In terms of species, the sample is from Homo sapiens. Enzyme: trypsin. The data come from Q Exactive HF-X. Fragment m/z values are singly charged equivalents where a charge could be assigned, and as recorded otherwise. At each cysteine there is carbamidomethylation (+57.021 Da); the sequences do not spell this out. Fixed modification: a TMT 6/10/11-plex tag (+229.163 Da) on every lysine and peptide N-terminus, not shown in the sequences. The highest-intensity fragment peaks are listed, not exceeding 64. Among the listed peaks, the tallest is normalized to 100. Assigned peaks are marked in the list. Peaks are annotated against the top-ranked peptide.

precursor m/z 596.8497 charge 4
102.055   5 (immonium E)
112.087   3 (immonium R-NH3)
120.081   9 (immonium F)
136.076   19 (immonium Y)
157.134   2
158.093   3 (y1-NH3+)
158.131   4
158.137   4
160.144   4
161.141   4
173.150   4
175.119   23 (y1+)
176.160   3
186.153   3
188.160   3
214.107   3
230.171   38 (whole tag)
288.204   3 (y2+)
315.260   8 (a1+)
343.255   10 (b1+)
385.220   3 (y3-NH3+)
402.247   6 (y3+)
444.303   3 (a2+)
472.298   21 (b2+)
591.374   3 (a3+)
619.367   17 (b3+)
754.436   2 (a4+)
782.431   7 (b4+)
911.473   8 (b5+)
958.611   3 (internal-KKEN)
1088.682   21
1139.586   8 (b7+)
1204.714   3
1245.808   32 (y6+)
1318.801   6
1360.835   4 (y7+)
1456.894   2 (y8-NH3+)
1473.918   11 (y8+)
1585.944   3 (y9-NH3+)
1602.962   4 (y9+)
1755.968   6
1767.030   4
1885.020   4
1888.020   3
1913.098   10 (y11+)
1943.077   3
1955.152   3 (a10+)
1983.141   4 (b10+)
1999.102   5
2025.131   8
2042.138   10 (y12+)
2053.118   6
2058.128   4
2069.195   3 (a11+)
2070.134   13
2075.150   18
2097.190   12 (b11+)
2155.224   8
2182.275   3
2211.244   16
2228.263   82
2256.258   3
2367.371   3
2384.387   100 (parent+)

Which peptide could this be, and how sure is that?
IEFYELDKKENIR
Certainty: almost certain

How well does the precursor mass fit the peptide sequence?
The computed m/z is 596.8503; the error is therefore -1.0 ppm.